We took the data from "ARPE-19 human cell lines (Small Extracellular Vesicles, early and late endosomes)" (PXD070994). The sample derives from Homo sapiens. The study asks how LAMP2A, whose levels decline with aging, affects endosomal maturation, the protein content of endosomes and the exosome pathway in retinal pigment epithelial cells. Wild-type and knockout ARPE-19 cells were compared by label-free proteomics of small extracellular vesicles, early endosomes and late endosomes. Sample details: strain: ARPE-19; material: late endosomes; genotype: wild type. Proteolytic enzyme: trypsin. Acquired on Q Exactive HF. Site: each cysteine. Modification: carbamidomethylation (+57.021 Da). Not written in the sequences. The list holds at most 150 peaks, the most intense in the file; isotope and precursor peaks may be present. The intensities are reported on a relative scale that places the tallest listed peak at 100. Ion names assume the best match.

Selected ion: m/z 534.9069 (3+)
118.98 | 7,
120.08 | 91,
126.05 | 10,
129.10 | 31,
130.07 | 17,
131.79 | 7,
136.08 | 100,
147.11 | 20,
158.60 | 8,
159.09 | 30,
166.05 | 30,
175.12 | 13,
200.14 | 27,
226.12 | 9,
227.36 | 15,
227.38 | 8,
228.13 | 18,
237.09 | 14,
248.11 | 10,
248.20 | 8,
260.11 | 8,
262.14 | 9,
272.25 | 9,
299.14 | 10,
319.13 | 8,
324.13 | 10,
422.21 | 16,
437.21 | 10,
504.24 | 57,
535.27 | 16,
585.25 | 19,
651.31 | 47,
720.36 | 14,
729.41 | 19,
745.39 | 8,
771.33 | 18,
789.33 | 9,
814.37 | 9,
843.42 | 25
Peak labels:
120.08  imm(F)
129.10  y1-H2O
136.08  imm(Y)
147.11  y1
159.09  imm(W)
262.14  y2
504.24  y5
585.25  b5-H2O
651.31  y6
771.33  b6-H2O
789.33  b6
814.37  y7
Putative peptide: ESEKEWYFGNADK (prob. 0.90)
Elemental formula: C72H99N17O25
Matched intensity: 55%
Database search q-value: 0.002
Protein: DnaJ homolog subfamily C member 13 (DNAJC13, O75165)
Species: Homo sapiens
Neutral mass: 1601.699 Da
Order taken from the database: E1-W6, G9-A11